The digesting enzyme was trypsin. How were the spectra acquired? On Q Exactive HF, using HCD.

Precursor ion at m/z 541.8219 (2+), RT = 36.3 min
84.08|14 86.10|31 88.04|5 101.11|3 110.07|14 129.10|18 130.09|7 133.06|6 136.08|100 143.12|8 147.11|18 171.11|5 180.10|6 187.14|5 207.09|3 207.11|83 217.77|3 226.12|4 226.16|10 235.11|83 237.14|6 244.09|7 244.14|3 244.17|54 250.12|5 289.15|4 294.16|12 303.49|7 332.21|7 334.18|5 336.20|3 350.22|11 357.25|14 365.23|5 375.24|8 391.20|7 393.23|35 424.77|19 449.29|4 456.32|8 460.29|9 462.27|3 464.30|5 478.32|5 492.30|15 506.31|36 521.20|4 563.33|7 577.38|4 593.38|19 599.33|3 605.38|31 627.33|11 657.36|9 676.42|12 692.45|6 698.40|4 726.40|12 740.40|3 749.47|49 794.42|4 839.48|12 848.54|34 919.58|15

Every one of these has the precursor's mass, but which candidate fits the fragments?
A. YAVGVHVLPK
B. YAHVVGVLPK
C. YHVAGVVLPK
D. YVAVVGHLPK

The answer is A. Matched b and y fragment ions: 18 for A, 12 for B, 9 for C and 10 for D.

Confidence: almost certain, 99%
Matched peaks:
136.08: imm Y
207.11: a2
235.11: b2
244.17: y2
749.47: y7
393.23: internal VGVH
848.54: y8
86.10: imm L/I
424.77: y8++
593.38: y5
147.11: y1
129.10: y1-H2O
919.58: y9
110.07: imm H
84.08: imm K-NH3
357.25: y3
726.40: b7
839.48: b8
294.16: internal GVH
350.22: internal HVL
627.33: b6
226.16: y2-H2O
460.29: y9++
456.32: y4
375.24: y7++
143.12: internal AV-CO
130.09: y1-NH3
391.20: b4
237.14: internal VH
692.45: y6
171.11: internal AV
334.18: b3
698.40: a7
449.29: internal VHVL
336.20: internal VHV
101.11: imm K
599.33: a6